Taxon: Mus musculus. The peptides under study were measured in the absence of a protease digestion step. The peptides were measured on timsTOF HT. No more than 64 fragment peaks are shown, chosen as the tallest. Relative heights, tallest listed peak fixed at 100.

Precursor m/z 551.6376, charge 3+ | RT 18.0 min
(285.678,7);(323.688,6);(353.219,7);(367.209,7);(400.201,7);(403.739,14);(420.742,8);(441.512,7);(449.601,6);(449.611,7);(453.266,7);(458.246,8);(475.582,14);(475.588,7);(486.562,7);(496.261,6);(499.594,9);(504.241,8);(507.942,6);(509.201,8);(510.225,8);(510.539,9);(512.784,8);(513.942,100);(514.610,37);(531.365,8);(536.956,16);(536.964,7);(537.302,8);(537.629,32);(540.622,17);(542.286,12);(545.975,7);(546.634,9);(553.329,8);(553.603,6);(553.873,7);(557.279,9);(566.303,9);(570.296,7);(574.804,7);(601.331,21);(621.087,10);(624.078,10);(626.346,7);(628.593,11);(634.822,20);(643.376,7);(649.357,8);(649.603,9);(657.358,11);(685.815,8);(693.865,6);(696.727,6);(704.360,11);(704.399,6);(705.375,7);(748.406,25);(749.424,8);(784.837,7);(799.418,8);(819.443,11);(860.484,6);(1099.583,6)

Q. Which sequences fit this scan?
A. ARVRSYTAFSERPL [0.99]

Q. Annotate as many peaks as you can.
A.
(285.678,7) b5++;(323.688,6) unassigned;(353.219,7) unassigned;(367.209,7) b6++;(400.201,7) unassigned;(403.739,14) unassigned;(420.742,8) unassigned;(441.512,7) unassigned;(449.601,6) unassigned;(449.611,7) unassigned;(453.266,7) unassigned;(458.246,8) unassigned;(475.582,14) unassigned;(475.588,7) unassigned;(486.562,7) unassigned;(496.261,6) unassigned;(499.594,9) unassigned;(504.241,8) unassigned;(507.942,6) unassigned;(509.201,8) unassigned;(510.225,8) unassigned;(510.539,9) unassigned;(512.784,8) unassigned;(513.942,100) unassigned;(514.610,37) unassigned;(531.365,8) unassigned;(536.956,16) unassigned;(536.964,7) unassigned;(537.302,8) unassigned;(537.629,32) unassigned;(540.622,17) unassigned;(542.286,12) y9++;(545.975,7) unassigned;(546.634,9) unassigned;(553.329,8) b5-NH3;(553.603,6) unassigned;(553.873,7) unassigned;(557.279,9) unassigned;(566.303,9) unassigned;(570.296,7) b10++;(574.804,7) unassigned;(601.331,21) y5;(621.087,10) unassigned;(624.078,10) unassigned;(626.346,7) unassigned;(628.593,11) unassigned;(634.822,20) b11++;(643.376,7) unassigned;(649.357,8) unassigned;(649.603,9) unassigned;(657.358,11) unassigned;(685.815,8) unassigned;(693.865,6) unassigned;(696.727,6) unassigned;(704.360,11) b12-NH3++;(704.399,6) unassigned;(705.375,7) unassigned;(748.406,25) y6;(749.424,8) unassigned;(784.837,7) unassigned;(799.418,8) unassigned;(819.443,11) y7;(860.484,6) unassigned;(1099.583,6) unassigned

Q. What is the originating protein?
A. F-box only protein 9 (Fbxo9, Q8BK06), residues 424 to 437.

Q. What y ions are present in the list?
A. y5, y6, y7 and y9.